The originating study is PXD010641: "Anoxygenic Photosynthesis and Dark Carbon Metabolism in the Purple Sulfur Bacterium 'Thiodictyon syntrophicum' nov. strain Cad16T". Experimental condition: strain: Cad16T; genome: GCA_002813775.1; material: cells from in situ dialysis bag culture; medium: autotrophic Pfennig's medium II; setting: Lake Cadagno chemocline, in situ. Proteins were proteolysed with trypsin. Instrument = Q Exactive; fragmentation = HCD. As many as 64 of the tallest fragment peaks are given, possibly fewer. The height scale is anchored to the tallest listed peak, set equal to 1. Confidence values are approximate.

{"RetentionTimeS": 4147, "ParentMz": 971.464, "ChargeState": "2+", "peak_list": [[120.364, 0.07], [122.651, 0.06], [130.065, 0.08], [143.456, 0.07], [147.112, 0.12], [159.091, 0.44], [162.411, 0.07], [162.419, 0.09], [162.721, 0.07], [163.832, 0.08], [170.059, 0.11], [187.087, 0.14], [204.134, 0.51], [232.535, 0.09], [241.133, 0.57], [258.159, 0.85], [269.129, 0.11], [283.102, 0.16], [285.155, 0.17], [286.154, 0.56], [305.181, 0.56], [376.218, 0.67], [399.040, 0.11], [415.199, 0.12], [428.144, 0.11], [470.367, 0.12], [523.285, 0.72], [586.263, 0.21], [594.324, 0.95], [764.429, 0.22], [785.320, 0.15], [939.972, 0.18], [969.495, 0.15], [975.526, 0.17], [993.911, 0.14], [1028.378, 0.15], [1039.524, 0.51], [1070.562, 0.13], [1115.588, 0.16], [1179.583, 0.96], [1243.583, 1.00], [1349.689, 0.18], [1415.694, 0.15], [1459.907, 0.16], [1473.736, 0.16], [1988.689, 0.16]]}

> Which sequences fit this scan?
{"WVENGIGM[Oxidation]AGM[Oxidation]GIAFATGK": 0.99}

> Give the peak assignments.
| m/z | ion |
|---|---|
| 147.112 | y1 +K |
| 204.134 | y2 +G |
| 305.181 | y3 +T |
| 376.218 | y4 +A |
| 523.285 | y5 +F |
| 594.324 | y6 +A |
| 764.429 | y8 +GI |
| 1039.524 | y11 +AGM[Oxidation] |
| 1243.583 | y13 +GM[Oxidation] |
| 286.154 | b2 +WV |
| 415.199 | b3 +E |
| 586.263 | b5 +NG |
| 975.526 | y11-CH4SO |
| 1179.583 | y13-CH4SO |
| 1349.689 | y15-CH4SO |
| 258.159 | a2 |
| 285.155 | int NGI |
| 159.091 | imm(W) |

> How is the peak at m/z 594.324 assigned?
The ion y6 accounts for m/z 594.324: the last 6 residues (AFATGK), charge 1+.

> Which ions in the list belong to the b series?
b2, b3 and b5.

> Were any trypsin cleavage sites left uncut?
The peptide contains none.